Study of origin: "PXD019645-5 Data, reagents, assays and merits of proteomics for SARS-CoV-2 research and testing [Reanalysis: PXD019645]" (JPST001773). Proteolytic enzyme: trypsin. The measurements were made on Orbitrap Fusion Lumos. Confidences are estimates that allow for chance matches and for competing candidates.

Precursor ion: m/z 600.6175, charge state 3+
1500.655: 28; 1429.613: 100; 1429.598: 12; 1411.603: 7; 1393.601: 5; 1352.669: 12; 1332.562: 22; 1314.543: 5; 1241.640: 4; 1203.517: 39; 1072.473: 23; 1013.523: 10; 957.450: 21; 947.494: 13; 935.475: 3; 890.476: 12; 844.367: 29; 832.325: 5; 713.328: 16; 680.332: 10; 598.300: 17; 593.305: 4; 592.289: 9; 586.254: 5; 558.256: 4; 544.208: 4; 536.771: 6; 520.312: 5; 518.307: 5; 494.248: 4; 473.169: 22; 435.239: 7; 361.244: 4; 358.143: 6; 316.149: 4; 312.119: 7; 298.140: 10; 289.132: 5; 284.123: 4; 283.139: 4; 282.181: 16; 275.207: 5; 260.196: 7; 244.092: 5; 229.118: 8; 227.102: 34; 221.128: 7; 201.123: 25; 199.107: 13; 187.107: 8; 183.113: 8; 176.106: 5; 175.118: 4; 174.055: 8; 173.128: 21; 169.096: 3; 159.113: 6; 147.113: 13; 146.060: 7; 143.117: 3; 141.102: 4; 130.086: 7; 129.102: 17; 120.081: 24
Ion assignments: 147.113 (y1 +K), 275.207 (y2 +K), 435.239 (y3 +C[Carbamidomethyl]), 598.300 (y4 +Y), 713.328 (y5 +D), 844.367 (y6 +M), 957.450 (y7 +I), 1072.473 (y8 +D), 1203.517 (y9 +M), 1332.562 (y10 +E), 1429.613 (y11 +P), 1500.655 (y12 +A), 201.123 (b2 +LS), 129.102 (y1-18), 130.086 (y1-17), 1314.543 (y10-18), 1411.603 (y11-18), 183.113 (b2-18), 282.181 (b3-18), 173.128 (a2), 141.102 (int AP-28), 159.113 (int SV-28), 169.096 (int AP), 187.107 (int SV), 199.107 (int PE-28), 227.102 (int PE), 229.118 (int DI), 289.132 (int C[Carbamidomethyl]K), 298.140 (int APE), 358.143 (int PEM), 473.169 (int PEMD), 586.254 (int PEMDI)
Putative peptide: LSVAPEMDIMDYC[Carbamidomethyl]KK (prob. 0.99)
Modified residues: carbamidomethylation on C13; Chemical formula: C77H126N18O25S3; Matched intensity: 72%; Backbone bonds with an ion: 13 of 14; Measured neutral mass: 1798.831 Da; Stretches of unproven order: L1-S2